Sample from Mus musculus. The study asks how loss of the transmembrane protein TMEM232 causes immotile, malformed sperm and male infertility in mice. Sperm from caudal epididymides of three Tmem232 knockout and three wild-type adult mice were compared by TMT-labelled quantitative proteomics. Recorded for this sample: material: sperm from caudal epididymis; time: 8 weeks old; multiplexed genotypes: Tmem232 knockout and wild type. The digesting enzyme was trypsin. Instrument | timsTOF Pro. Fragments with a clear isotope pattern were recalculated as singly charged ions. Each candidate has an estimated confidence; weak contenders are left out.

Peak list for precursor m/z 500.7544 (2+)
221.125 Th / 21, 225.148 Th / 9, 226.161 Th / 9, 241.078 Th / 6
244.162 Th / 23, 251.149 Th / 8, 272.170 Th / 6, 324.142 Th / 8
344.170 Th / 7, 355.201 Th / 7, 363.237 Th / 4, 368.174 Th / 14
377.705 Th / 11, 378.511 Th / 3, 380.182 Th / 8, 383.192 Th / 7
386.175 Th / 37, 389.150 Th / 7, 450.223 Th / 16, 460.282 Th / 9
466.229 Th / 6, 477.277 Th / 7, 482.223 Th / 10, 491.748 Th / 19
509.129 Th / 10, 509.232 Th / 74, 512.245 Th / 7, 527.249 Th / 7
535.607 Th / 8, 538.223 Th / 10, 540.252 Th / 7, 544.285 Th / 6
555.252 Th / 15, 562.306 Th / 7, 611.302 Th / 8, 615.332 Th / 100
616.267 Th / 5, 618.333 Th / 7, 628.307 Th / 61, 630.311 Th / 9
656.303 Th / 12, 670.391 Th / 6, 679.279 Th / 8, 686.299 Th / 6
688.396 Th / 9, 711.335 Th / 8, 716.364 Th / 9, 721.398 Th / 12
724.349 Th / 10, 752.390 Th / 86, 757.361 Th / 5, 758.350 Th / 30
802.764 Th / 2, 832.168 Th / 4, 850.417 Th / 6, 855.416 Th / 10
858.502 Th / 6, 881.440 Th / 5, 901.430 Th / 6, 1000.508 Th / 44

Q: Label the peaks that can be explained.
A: 244.162 -> y(2) +PK, 615.332 -> y(5) +IEE, 752.390 -> y(6) +H, 386.175 -> b(3) +TFH, 628.307 -> b(5) +IE, 757.361 -> b(6) +E, 355.201 -> y(3)-H2O, 881.440 -> y(7)-H2O, 368.174 -> b(3)-H2O, 221.125 -> a(2), 491.748 -> prec-H2O++, 1000.508 -> prec, 251.149 -> internal-HI, 509.232 -> internal-HIEE

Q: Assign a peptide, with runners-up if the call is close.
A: TFHIEEPK
How sure: high